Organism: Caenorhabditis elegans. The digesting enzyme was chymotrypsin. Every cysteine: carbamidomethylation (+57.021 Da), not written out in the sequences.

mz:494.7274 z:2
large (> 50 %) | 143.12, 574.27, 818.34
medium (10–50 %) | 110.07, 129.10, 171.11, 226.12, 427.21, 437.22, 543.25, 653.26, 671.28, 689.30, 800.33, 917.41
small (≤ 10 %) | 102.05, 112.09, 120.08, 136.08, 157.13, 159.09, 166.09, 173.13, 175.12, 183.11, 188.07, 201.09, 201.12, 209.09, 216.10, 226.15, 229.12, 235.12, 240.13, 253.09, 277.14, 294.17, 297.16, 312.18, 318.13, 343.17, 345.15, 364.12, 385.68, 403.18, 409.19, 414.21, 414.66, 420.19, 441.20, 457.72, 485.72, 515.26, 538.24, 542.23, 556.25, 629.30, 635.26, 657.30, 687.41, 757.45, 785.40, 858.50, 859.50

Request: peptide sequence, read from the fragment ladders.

Given a precursor m/z of 494.7274 and a charge of 2+, the neutral mass equals 987.440 Da.

Here is the y series, read from the C-terminus and starting from water plus a proton (19.018):
y1 166.09: +147.07 = F
y3 437.22: +271.13 = maybe D + R; order not shown
y4 574.27: +137.05 = H
y5 689.30: +115.03 = D
y6 818.34: +129.04 = E
y7 917.41: +99.07 = V
Taking the last y ion from MH+ leaves 71.04 = A

Reading, N- to C-terminus: AVEDH(271.13 Da)F (unresolved stretches are given as masses).

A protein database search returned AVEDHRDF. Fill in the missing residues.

RD accounts for the 271.13 gap (calc. 271.128).
Total: 987.441 Da calculated, 987.440 Da from the precursor.

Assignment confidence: near certain
What each peak is: 574.27 y4 | 143.12 a2 | 818.34 y6 | 800.33 y6-H2O | 171.11 b2 | 689.30 y5 | 110.07 H immonium | 437.22 y3 | 917.41 y7 | 201.12 int(VE-CO) | 345.15 y5++ | 120.08 F immonium | 102.05 E immonium | 409.19 int(DHR) | 294.17 int(HR) | 229.12 int(VE) | 538.24 int(EDHR) | 166.09 y1 | 420.19 y3-NH3 | 485.72 parent-H2O++ | 403.18 b7-H2O++ | 112.09 R-NH3 immonium | 253.09 int(DH)